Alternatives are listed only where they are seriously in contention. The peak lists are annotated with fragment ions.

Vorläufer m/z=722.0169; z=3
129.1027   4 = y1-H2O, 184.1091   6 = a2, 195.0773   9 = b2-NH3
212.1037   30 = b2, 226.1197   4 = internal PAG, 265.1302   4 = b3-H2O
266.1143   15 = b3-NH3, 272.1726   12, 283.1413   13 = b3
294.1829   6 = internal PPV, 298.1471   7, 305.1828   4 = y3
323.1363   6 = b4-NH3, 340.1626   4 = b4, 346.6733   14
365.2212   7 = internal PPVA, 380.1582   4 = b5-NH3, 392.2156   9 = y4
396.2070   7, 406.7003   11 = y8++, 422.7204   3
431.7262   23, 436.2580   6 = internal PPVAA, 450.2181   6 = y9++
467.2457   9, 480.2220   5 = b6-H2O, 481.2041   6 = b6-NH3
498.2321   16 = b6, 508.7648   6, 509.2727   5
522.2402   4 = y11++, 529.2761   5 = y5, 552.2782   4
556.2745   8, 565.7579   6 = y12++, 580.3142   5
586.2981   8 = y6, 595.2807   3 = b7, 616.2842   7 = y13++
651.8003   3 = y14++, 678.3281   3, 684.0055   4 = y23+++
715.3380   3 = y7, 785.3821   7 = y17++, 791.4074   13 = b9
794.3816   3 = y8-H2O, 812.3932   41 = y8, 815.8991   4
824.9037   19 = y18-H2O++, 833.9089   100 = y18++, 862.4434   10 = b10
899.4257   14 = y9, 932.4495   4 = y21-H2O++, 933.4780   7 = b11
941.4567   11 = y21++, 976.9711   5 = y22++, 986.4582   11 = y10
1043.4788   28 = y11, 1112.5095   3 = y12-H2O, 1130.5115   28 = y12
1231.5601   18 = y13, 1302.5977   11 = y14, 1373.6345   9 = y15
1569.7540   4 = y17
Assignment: NPAGGTPPVAATSGSSPEGHSTGK
ID confidence: very strong
Also possible: none close
Elemental formula: C89H142N28O35
Calculated mass: 2163.0192 Da
Error: +4.4 ppm
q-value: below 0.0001
Protein's organism: Nitratidesulfovibrio vulgaris
Measured neutral mass: 2163.029 Da
Order not fixed by the main ion series: G5-T6, P8-V9, T22-K24

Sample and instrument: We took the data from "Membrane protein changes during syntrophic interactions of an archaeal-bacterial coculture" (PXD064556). Species in the dataset: Nitratidesulfovibrio vulgaris str. Hildenborough and Methanococcus maripaludis S2. Proteins were proteolysed with trypsin. How were the spectra acquired? On Orbitrap Exploris 480, using HCD.